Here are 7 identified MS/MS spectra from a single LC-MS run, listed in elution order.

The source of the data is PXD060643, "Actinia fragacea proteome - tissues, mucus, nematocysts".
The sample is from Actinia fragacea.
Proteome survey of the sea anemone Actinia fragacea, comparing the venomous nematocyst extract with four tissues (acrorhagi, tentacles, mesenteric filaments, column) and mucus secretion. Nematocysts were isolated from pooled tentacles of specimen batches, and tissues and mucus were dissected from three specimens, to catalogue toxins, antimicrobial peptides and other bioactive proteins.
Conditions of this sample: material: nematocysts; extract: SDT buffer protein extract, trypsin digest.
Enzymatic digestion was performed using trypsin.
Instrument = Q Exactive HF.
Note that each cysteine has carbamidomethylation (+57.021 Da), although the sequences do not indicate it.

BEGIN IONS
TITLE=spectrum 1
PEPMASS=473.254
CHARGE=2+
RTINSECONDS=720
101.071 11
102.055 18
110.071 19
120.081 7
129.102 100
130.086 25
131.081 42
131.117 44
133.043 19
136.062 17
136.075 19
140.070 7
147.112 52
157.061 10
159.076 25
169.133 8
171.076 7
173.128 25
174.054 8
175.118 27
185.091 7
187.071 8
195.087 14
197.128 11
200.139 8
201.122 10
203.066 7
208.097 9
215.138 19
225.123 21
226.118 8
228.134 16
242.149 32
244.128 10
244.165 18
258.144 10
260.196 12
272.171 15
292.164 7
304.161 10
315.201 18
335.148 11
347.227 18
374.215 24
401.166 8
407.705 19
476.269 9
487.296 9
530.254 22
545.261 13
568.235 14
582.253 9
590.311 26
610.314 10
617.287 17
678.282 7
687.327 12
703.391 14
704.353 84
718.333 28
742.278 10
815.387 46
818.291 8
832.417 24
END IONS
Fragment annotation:
* 147.112 = y1 +K
* 260.196 = y2 +L
* 347.227 = y3 +S
* 476.269 = y4 +E
* 590.311 = y5 +N
* 704.353 = y6 +N
* 832.417 = y7 +Q
* 242.149 = b2 +LQ
* 129.102 = y1-H2O
* 130.086 = y1-NH3
* 687.327 = y6-NH3
* 815.387 = y7-NH3
* 407.705 = y7-H2O²⁺
* 225.123 = b2-NH3
* 582.253 = b5-NH3
* 101.071 = imm(Q)
* 102.055 = imm(E)
Top hit: LQNNESLK
How sure: confident
Lower-ranked matches: none
Mods: none
Theoretical neutral mass: 944.4927 Da
Source protein: CSC1-like protein ERD4 (LOC116293718, A0A6P8HWT3)

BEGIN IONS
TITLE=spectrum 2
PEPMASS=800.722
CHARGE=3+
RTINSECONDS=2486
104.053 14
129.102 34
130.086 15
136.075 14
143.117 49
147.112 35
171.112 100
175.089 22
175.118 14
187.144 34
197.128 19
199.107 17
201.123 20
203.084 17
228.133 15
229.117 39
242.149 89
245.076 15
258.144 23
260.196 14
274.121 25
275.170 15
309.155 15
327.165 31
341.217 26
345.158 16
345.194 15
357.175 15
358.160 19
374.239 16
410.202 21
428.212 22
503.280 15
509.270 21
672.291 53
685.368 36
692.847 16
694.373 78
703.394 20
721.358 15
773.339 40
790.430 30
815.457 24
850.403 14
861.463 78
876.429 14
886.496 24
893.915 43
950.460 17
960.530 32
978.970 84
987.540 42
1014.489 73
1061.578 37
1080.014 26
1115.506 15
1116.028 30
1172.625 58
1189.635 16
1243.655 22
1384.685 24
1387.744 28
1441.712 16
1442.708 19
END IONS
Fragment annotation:
* 147.112 = y1 +K
* 275.170 = y2 +Q
* 876.429 = y7
* 1384.685 = y12
* 692.847 = y12²⁺
* 1441.712 = y13 +G
* 721.358 = y13²⁺
* 850.403 = y15²⁺ +EE
* 893.915 = y16²⁺ +S
* 950.460 = y17²⁺ +L
* 978.970 = y18²⁺ +G
* 1014.489 = y19²⁺ +A
* 1080.014 = y20²⁺ +M
* 171.112 = b2 +VA
* 242.149 = b3 +A
* 129.102 = y1-H2O
* 130.086 = y1-NH3
* 258.144 = y2-NH3
* 143.117 = a2
* 274.121 = internal AAM
* 345.158 = internal AAMA
* 509.270 = internal PPKAD
* 104.053 = imm(M)
* 1442.708 = y13 isotope
Top hit: VAAMAGLSEEGPPKADTEEELQK
How sure: confident
Lower-ranked matches: none
Mods: none
Theoretical neutral mass: 2399.1526 Da
Source protein: Coiled-coil domain-containing protein 22 homolog (LOC116292606, A0A6P8HHD1)
Likely co-fragmented peptide: LDEAGGATAAQLELNK, 2+, precursor 800.91. Ions: b2 229.117, b3 358.160, y3 374.239, y4 503.280, y7 815.457, y8 886.496, y9 987.540, y12 1172.625, y13 1243.655

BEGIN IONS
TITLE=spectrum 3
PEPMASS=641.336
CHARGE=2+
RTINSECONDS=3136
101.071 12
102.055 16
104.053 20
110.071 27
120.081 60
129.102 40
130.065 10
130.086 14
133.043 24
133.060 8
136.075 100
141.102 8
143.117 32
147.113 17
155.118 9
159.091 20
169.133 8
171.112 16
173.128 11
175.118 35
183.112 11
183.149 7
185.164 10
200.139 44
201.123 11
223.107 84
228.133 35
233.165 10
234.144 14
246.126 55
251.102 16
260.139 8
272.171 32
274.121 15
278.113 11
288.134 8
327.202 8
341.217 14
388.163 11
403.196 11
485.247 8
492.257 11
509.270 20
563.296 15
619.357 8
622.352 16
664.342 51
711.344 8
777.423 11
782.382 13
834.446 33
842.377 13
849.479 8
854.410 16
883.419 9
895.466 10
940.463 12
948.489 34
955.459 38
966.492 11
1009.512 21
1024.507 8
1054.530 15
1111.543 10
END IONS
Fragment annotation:
* 175.118 = y1 +R
* 492.257 = y4 +SVM
* 563.296 = y5 +A
* 664.342 = y6 +T
* 777.423 = y7 +L
* 834.446 = y8 +G
* 948.489 = y9 +N
* 1111.543 = y10 +Y
* 171.112 = b2 +GL
* 143.117 = a2
* 104.053 = imm(M)
* 136.075 = imm(Y)
Top hit: GLYNGLTASVMR
How sure: confident
Lower-ranked matches: none
Mods: none
Theoretical neutral mass: 1280.6547 Da
Source protein: Mitochondrial dicarboxylate carrier-like (LOC116298911, A0A6P8I7W6)

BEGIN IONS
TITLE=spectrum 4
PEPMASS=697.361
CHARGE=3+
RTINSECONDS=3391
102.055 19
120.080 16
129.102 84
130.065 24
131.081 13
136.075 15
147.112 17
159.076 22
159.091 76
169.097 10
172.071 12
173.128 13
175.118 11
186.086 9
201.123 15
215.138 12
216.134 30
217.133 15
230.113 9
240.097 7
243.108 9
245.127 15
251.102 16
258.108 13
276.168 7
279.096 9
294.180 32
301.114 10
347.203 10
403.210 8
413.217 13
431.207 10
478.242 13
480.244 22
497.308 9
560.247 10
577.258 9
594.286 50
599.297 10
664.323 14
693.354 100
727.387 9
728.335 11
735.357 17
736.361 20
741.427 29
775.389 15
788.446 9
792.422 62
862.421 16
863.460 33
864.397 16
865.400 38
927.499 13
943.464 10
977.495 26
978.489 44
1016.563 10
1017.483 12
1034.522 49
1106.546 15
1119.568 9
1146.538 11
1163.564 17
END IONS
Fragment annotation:
* 147.112 = y1 +K
* 294.180 = y2 +F
* 480.244 = y4 +GE
* 594.286 = y5 +N
* 693.354 = y6 +V
* 792.422 = y7 +V
* 863.460 = y8 +A
* 977.495 = y9 +N
* 1034.522 = y10 +G
* 1163.564 = y11 +E
* 201.123 = b2 +IS
* 497.308 = b5 +KPA
* 741.427 = b7 +PF
* 927.499 = b8 +W
* 129.102 = y1-H2O
* 577.258 = y5-NH3
* 775.389 = y7-NH3
* 1146.538 = y11-NH3
* 173.128 = a2
* 169.097 = internal PA
* 172.071 = internal GN
* 186.086 = internal NA
* 216.134 = internal SK
* 217.133 = internal PF-CO
* 243.108 = internal GNA
* 245.127 = internal PF
* 301.114 = internal EGN
* 413.217 = internal PAPF
* 431.207 = internal PFW
* 560.247 = internal PFWE
* 599.297 = internal PAPFW
* 728.335 = internal PAPFWE
* 102.055 = imm(E)
* 120.080 = imm(F)
* 159.091 = imm(W)
Top hit: ISKPAPFWEGNAVVNGEFK
How sure: confident
Lower-ranked matches: none
Mods: none
Theoretical neutral mass: 2089.0633 Da
Source protein: thioredoxin-dependent peroxiredoxin (LOC116302337, A0A6P8IL11)
Likely co-fragmented peptide: SAEQLEAWMATR, 2+, precursor 696.83. Ions: b2 159.076, y1 175.118, y2 276.168, y3 347.203, y4 478.242, y5 664.323, y6 735.357, y7 864.397

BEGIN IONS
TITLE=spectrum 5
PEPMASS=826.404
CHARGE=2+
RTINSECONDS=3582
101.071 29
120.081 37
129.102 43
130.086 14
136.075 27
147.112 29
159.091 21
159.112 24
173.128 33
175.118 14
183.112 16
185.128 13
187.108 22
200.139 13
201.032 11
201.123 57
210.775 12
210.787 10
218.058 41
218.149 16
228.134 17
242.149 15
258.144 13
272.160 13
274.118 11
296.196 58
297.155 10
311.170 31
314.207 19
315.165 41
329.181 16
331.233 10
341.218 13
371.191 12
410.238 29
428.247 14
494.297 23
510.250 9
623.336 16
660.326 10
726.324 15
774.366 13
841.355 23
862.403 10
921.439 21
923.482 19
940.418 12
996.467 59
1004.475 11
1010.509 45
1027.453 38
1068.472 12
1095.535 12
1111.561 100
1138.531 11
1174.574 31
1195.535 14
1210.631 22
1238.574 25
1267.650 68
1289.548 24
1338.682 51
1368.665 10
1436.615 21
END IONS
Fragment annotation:
* 175.118 = y1 +R
* 660.326 = y6
* 774.366 = y7 +N
* 921.439 = y8 +F
* 1068.472 = y9 +M[+15.9949]
* 1238.574 = y11 +GL
* 187.108 = b2 +SV
* 315.165 = b3 +Q
* 1004.475 = y9-CH4SO
* 1174.574 = y11-CH4SO
* 297.155 = b3-H2O
* 159.112 = a2
* 101.071 = imm(Q)
* 120.081 = imm(F)
Top hit: SVQVGLM[+15.9949]FNADDALR
How sure: fairly confident
Lower-ranked matches: none
Mods: oxidation on M7
Theoretical neutral mass: 1650.8036 Da
Source protein: Enoyl-CoA delta isomerase 1, mitochondrial (LOC116295374, A0A6P8HUE9)

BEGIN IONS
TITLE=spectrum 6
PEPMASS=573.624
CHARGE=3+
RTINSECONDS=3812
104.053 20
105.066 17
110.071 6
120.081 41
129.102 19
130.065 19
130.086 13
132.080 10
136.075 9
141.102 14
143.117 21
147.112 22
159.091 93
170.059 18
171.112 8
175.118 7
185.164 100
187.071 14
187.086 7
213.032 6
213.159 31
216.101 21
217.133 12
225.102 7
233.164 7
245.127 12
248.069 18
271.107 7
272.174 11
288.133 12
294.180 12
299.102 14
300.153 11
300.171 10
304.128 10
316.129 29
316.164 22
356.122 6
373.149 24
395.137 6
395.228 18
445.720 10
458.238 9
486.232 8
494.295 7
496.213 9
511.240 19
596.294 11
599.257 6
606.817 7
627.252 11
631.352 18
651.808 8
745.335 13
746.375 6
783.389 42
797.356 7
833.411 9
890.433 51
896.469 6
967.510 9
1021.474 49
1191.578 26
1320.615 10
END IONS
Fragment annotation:
* 147.112 = y1 +K
* 294.180 = y2 +F
* 395.228 = y3 +T
* 494.295 = y4 +V
* 631.352 = y5 +H
* 746.375 = y6 +D
* 833.411 = y7 +S
* 890.433 = y8 +G
* 445.720 = y8²⁺
* 1021.474 = y9 +M
* 511.240 = y9²⁺
* 1191.578 = y11 +GI
* 596.294 = y11²⁺
* 1320.615 = y12 +E
* 213.159 = b2 +VL
* 129.102 = y1-H2O
* 130.086 = y1-NH3
* 651.808 = y12-H2O²⁺
* 745.335 = y13-NH3²⁺
* 185.164 = a2
* 143.117 = internal GI-CO
* 171.112 = internal GI
* 187.071 = internal EG
* 272.174 = internal LW-CO
* 288.133 = internal WE-CO
* 300.153 = internal EGI
* 300.171 = internal LW
* 316.129 = internal WE
* 373.149 = internal WEG
* 486.232 = internal LWEG
* 104.053 = imm(M)
* 110.071 = imm(H)
* 120.081 = imm(F)
* 159.091 = imm(W)
Top hit: VLWEGIMGSDHVTFK
How sure: confident
Lower-ranked matches: none
Mods: none
Theoretical neutral mass: 1717.8498 Da
Source protein: Aldose 1-epimerase (LOC116296960, A0A6P8I8F7)

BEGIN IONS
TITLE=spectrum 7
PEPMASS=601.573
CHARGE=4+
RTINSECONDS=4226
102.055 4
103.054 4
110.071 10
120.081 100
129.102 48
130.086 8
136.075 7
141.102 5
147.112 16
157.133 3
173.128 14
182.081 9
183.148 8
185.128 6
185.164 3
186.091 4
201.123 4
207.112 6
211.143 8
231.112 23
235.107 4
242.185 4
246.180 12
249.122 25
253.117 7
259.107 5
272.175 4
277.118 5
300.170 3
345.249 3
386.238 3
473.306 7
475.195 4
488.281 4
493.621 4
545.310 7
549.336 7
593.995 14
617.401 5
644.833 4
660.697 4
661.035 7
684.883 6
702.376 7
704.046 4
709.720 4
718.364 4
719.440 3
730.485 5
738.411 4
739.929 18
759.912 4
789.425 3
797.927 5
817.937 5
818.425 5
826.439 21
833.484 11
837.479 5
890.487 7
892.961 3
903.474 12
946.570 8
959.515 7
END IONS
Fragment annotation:
* 147.112 = y1 +K
* 246.180 = y2 +V
* 345.249 = y3 +V
* 173.128 = y3²⁺
* 549.336 = y5 +GF
* 719.440 = y7 +GI
* 797.927 = y15²⁺
* 826.439 = y16²⁺ +G
* 890.487 = y17²⁺ +K
* 593.995 = y17³⁺
* 660.697 = y19³⁺ +SL
* 709.720 = y20³⁺ +F
* 277.118 = b2 +EF
* 129.102 = y1-H2O
* 130.086 = y1-NH3
* 789.425 = y15-NH3²⁺
* 259.107 = b2-H2O
* 102.055 = a1
* 249.122 = a2
* 201.123 = internal SL
* 207.112 = internal FS-CO
* 235.107 = internal FS
* 242.185 = internal LK
* 386.238 = internal SLKG
* 110.071 = imm(H)
* 120.081 = imm(F)
* 661.035 = y19³⁺ isotope
Top hit: EFFSLKGPQGIDHLDGIGFVVK
How sure: fairly confident
Lower-ranked matches: none
Mods: none
Theoretical neutral mass: 2402.2634 Da
Source protein: Uncharacterized protein LOC116298089 (LOC116298089, A0A6P8I3D3)